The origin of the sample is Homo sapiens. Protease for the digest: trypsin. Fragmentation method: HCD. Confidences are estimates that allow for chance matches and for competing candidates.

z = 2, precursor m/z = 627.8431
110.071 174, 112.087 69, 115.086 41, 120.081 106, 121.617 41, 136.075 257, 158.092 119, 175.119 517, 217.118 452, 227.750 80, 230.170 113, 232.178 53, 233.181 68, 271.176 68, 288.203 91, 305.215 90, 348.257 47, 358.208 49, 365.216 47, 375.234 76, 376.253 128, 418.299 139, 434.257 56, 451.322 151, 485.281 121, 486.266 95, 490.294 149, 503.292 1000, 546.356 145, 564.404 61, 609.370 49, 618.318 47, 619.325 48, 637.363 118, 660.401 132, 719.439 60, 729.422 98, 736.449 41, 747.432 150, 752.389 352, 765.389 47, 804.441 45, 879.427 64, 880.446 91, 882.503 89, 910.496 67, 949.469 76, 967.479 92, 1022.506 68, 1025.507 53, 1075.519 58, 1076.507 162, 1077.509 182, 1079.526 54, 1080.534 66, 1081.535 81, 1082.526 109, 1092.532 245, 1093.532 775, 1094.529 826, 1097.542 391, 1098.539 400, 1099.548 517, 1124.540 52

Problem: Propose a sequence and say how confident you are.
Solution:
1. (+304.21)-ANFDQSLR 99%

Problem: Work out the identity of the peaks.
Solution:
112.09: imm(R-NH3)
120.08: imm(F)
158.09: y1-NH3+
175.12: y1+
271.18: y2-NH3+
288.20: y2+
305.22: intact tag
348.26: a1+
358.21: y3-NH3+
375.23: y3+
376.25: b1+
485.28: y4-H2O+
486.27: y4-NH3+
490.29: b2+
503.29: y4+
609.37: a3+
618.32: y5+
619.33: precursor-NH3++
637.36: b3+
752.39: b4+
765.39: y6+
879.43: y7+
880.45: b5+
949.47: b6-H2O+
967.48: b6+